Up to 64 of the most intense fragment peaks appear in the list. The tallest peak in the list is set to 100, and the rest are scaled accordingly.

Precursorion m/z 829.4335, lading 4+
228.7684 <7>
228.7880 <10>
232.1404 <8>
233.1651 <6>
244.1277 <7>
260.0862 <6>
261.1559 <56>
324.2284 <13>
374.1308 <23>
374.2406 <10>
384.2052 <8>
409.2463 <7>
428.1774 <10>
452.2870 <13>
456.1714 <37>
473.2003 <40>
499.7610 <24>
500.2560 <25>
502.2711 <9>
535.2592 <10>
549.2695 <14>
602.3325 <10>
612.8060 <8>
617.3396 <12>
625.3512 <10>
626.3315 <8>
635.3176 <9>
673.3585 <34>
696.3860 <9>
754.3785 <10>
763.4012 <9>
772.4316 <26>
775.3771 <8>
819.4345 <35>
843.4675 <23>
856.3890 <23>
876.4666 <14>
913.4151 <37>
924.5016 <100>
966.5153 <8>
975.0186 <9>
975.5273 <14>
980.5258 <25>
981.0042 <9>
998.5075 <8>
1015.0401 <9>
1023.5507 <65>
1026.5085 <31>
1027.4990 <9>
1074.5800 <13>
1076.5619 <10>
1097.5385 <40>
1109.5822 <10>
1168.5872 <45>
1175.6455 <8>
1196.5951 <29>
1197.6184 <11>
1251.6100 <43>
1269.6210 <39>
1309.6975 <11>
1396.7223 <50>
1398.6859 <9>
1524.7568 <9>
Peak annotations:
244.1277 → y2-NH3
260.0862 → b3
261.1559 → y2
324.2284 → int PLL
374.1308 → b4
374.2406 → y3
384.2052 → int FVH
409.2463 → int PTPL
452.2870 → int PLLQ
456.1714 → b5-NH3
473.2003 → b5
549.2695 → b11++
602.3325 → y5
635.3176 → b13++
673.3585 → y6
754.3785 → y14-NH3++
772.4316 → y7
819.4345 → y15++
843.4675 → y8
856.3890 → b8
913.4151 → b9
924.5016 → y17++
966.5153 → y18-NH3++
975.0186 → y18++
975.5273 → y18++ 13C
980.5258 → y9
998.5075 → a10
1015.0401 → y19-NH3++
1023.5507 → y19++
1026.5085 → b10
1076.5619 → y31+++
1097.5385 → b11
1109.5822 → y10
1168.5872 → b12
1196.5951 → y11
1251.6100 → b13-H2O
1269.6210 → b13
1309.6975 → y12
1396.7223 → y13
1524.7568 → y14
Peptide call: SGDNVFVHGIAATPTPLLQSLSEHAVANNLNK (near certain, 99%)
Mods: none
Calculated mass: 3313.7055 Da
Mass error: -0.2 ppm
Share of listed intensity explained: 80%
Backbone bonds with an ion: 25 of 31
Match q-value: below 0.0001
Source protein: Acetyl-CoA hydrolase (acer-1, Q18599)
Protein's organism: Caenorhabditis elegans
Precursor neutral mass: 3313.705 Da

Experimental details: The sample comes from Caenorhabditis elegans. Protease for the digest: trypsin. Acquired on Q Exactive HF with HCD.